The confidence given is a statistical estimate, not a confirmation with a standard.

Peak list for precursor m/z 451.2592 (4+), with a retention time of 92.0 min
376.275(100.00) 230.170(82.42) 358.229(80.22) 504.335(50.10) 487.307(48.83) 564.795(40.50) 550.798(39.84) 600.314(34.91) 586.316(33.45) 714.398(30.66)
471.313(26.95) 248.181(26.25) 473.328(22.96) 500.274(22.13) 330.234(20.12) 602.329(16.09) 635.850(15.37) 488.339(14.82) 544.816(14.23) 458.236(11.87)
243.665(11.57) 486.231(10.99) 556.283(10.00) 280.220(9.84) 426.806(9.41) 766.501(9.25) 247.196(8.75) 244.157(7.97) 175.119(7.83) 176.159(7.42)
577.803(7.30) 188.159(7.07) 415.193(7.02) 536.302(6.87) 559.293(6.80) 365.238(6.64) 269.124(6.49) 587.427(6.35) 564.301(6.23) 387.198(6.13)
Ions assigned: 376.275 is y1 | 504.335 is y2 | 544.816 is y7^2 | 602.329 is y8^2 | 358.229 is b1 | 471.313 is b2 | 714.398 is b4 | 500.274 is b6^2 | 564.795 is b7^2 | 600.314 is b8^2 | 487.307 is y2-17 | 244.157 is y2-17^2 | 536.302 is y7-17^2 | 556.283 is b7-17^2 | 330.234 is a1 | 415.193 is internal ERE | 486.231 is internal EREA | 230.170 is cleaved tag
Top hit: [TMT6plex]-QLQDEREAVQK[TMT6plex]
Confidence in the match: 0.99
Formula: C71[13C]8H134N20[15N]2O25 | Error: -1.3 ppm | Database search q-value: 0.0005 | Neutral mass: 1801.008 Da | Order taken from the database: E5-R6

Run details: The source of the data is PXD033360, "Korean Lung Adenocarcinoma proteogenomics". This sample is of Homo sapiens origin. Experimental condition: material: lung tissue; clinical group: never-smoker lung adenocarcinoma without EGFR or ALK alteration; extract: tryptic peptides, high-pH reversed-phase fraction, global proteome; fraction: 2. Enzyme: trypsin. The instrument in this experiment was Q Exactive; ions were fragmented by HCD.